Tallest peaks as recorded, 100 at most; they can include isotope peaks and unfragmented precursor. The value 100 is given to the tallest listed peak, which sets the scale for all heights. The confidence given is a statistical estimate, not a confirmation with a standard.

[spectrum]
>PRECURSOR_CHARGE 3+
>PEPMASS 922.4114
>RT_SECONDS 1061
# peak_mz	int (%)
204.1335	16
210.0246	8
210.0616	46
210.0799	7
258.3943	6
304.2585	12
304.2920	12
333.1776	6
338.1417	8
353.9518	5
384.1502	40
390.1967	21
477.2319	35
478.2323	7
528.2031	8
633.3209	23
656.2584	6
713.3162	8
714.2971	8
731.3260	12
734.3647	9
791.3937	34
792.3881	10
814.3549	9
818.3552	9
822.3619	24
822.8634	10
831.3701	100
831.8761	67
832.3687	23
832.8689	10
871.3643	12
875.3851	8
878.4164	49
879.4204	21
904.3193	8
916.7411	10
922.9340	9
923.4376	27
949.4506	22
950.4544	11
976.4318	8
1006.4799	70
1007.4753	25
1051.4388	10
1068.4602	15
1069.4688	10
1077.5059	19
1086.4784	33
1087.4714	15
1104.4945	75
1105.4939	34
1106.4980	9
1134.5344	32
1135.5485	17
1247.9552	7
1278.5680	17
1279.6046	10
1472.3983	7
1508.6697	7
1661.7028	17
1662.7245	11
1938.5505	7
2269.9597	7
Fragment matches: [(204.1335, "y2 +GK"), (333.1776, "y3 +E"), (390.1967, "y4 +G"), (477.2319, "y5 +S"), (633.3209, "y7 +GV"), (734.3647, "y8 +T"), (791.3937, "y9 +G"), (878.4164, "y10 +S"), (949.4506, "y11 +A"), (1006.4799, "y12 +G"), (1077.5059, "y13 +A"), (1134.5344, "y14 +G"), (1278.5680, "y16 +GS"), (1661.7028, "y21"), (831.3701, "y21 2+"), (731.3260, "b8"), (818.3552, "b9 +S"), (875.3851, "b10 +G"), (976.4318, "b11 +T"), (1104.4945, "b13 +GA"), (822.3619, "y21-H2O 2+"), (713.3162, "b8-H2O"), (714.2971, "b8-NH3"), (1086.4784, "b13-H2O"), (871.3643, "b22-H2O 2+"), (916.7411, "precursor-NH3 3+"), (384.1502, "internal-PGGGD"), (478.2323, "y5 13C"), (822.8634, "y21-H2O 2+ 13C"), (831.8761, "y21 2+ 13C"), (879.4204, "y10 13C"), (950.4544, "y11 13C"), (1007.4753, "y12 13C"), (1105.4939, "b13 13C"), (1106.4980, "b13 13C2")]
Rank 1: NKDSGTGASGTGAPGGGDGSGAGASGTGVSGEGK, 99%
Elemental formula: C106H173N37O50
Calculated mass: 2764.2132 Da
Precursor mass error: -0.3 ppm
Intensity explained: 73%
Observed mass: 2764.212 Da

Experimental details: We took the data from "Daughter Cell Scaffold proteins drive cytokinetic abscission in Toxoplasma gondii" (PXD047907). Sample source (organism): Toxoplasma gondii GT1. The sample: material: tachyzoites. Cleavage enzyme: trypsin. The data come from Q Exactive.